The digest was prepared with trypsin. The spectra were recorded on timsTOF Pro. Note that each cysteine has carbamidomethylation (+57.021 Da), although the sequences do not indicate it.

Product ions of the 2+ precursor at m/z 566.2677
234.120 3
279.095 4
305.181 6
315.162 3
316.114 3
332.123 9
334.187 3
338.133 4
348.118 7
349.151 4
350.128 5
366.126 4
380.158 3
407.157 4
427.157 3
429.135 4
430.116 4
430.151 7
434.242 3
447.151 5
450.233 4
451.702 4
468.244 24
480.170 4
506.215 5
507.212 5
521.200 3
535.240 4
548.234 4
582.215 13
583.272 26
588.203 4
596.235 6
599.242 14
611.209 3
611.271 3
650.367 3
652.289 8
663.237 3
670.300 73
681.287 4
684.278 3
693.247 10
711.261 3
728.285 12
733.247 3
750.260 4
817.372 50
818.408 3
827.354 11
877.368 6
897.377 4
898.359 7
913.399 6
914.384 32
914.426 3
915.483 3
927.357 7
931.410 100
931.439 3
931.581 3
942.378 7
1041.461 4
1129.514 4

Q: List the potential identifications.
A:
1) TVNFSDYTGK, 0.99

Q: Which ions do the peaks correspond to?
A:
305.181  y3
468.244  y4
583.272  y5
670.300  y6
817.372  y7
931.410  y8
315.162  b3
827.354  b7
450.233  y4-H2O
652.289  y6-H2O
913.399  y8-H2O
914.384  y8-NH3
279.095  int. DY
348.118  int. SDY-H2O
349.151  int. NFS
366.126  int. SDY

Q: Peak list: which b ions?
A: b3 and b7.

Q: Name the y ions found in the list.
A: y3, y4, y5, y6, y7 and y8.